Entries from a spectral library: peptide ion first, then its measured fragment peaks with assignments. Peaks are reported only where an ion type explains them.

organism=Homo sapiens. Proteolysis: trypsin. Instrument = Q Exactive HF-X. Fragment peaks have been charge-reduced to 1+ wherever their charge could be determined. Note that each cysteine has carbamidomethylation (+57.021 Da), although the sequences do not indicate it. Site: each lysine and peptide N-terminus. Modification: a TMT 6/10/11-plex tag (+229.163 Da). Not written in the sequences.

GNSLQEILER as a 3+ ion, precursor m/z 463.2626
101.071 12 [immonium Q]
102.055 10 [immonium E]
112.087 5 [immonium R-NH3]
158.093 11 [y1-NH3]
175.119 65 [y1]
215.140 12 [EI-CO internal]
230.171 43 [cleaved tag]
243.135 11 [EI internal]
258.109 8 [QE internal]
287.136 8 [y2-NH3]
287.195 14 [b1]
304.162 11 [y2]
371.193 4 [LQE internal]
373.241 7 [a2]
400.219 6 [y3-NH3]
401.236 35 [b2]
417.246 22 [y3]
460.273 52 [a3]
470.257 16 [b3-H2O]
488.268 100 [b3]
530.331 23 [y4]
573.357 14 [a4]
601.352 18 [b4]
641.362 4 [y5-H2O]
659.374 20 [y5]
729.412 6 [b5]
769.422 4 [y6-H2O]
770.407 16 [y6-NH3]
787.433 18 [y6]
Probability: 0.99